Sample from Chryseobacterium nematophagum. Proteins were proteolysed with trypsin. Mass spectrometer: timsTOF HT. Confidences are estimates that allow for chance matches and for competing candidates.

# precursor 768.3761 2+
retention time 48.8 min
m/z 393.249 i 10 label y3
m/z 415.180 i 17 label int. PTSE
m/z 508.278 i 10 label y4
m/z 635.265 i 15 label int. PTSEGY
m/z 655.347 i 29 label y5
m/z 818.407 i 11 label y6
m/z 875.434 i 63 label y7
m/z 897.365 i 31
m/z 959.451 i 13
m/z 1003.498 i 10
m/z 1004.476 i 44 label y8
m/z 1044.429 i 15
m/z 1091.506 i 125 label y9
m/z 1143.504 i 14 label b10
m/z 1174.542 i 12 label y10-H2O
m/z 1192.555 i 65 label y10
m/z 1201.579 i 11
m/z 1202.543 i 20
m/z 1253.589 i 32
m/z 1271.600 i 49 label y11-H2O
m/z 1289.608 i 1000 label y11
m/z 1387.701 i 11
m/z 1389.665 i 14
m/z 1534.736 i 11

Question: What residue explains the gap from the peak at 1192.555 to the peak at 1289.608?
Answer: The difference is 97.053, which corresponds to proline (P), residue mass 97.053.

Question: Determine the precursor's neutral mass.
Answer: By the relation M = (m/z − 1.00728) × 2, M is 1534.738 Da.

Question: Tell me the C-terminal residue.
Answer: Lysine, K.

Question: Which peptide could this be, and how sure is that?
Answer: FVPTSEGYFDFVK
Estimated confidence: 0.99